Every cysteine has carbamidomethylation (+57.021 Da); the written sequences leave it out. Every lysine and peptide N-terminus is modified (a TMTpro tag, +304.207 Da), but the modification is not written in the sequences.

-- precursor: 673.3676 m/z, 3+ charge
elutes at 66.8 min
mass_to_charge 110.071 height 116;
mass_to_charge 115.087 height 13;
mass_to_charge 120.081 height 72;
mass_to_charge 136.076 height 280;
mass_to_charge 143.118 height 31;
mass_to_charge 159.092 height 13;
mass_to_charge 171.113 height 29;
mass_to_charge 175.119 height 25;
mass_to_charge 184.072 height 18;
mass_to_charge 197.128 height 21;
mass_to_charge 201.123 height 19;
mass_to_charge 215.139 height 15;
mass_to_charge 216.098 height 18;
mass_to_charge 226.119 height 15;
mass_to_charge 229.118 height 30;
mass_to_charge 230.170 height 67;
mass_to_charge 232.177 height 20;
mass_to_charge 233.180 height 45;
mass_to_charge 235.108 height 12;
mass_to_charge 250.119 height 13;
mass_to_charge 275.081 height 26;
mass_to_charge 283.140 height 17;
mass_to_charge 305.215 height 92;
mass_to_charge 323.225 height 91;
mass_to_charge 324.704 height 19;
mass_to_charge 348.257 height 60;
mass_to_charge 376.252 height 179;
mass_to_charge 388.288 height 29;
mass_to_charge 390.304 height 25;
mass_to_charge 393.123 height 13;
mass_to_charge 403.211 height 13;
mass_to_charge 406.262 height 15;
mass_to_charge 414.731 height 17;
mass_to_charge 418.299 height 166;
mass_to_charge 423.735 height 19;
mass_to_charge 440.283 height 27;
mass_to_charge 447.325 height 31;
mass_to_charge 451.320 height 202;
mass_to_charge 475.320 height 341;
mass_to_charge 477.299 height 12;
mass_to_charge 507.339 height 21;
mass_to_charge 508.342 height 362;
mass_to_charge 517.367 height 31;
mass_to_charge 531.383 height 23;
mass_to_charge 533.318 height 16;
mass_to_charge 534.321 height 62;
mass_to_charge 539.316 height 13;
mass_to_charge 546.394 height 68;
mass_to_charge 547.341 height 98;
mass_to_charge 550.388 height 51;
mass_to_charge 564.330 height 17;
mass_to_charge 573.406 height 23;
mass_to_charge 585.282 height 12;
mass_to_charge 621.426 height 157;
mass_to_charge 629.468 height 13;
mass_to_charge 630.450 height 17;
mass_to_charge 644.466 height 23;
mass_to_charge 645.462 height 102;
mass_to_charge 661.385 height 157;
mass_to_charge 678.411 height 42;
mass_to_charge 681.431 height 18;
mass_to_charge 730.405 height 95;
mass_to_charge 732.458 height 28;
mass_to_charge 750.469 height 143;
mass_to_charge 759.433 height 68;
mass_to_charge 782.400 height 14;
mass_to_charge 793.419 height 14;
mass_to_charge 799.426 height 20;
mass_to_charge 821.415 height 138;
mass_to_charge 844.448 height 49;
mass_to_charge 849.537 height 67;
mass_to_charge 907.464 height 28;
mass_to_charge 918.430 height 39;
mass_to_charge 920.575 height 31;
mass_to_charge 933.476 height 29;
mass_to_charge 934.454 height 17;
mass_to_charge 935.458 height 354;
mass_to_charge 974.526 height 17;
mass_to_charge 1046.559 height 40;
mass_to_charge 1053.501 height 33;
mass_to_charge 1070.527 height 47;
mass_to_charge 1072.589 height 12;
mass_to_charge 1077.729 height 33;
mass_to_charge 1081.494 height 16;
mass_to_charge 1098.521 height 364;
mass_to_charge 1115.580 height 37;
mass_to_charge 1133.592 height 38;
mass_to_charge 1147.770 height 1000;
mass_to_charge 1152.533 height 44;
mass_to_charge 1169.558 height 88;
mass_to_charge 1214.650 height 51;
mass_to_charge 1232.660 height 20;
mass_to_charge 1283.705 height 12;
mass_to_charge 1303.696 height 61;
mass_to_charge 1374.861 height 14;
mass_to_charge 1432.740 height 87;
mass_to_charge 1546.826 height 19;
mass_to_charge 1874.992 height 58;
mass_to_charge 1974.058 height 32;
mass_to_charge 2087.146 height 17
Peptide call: LENCNYAVELGK - 0.60; else IENCNYAVELGK - 0.40
Neutral mass: 2017.081 Da
Ions assigned (best match): 136.076 (imm Y), 143.118 (internal AV-28), 171.113 (internal AV), 201.123 (internal VE-28), 229.118 (internal VE), 235.108 (internal YA), 275.081 (internal NC), 305.215 (cleaved tag), 390.304 (a1), 418.299 (b1), 451.320 (y1), 508.342 (y2), 533.318 (y7-18^2+), 547.341 (b2), 621.426 (y3), 661.385 (b3), 732.458 (y4-18), 750.469 (y4), 793.419 (a4), 821.415 (b4), 849.537 (y5), 907.464 (a5), 918.430 (b5-17), 920.575 (y6), 935.458 (b5), 1070.527 (a6), 1081.494 (b6-17), 1098.521 (b6), 1152.533 (b7-17), 1169.558 (b7)

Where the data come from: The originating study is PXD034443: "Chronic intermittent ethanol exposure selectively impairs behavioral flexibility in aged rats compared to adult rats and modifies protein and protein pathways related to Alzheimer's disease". The sample under study is from Rattus norvegicus. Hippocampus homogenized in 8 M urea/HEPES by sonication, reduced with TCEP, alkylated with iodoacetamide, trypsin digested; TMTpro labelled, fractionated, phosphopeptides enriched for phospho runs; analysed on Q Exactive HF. Sample details: material: hippocampus; time: aged (70 weeks old at start); tmt mix: ethanol gavage and water gavage rats; fraction: 1. Proteins were cut into peptides with trypsin. Acquisition instrument: Q Exactive HF.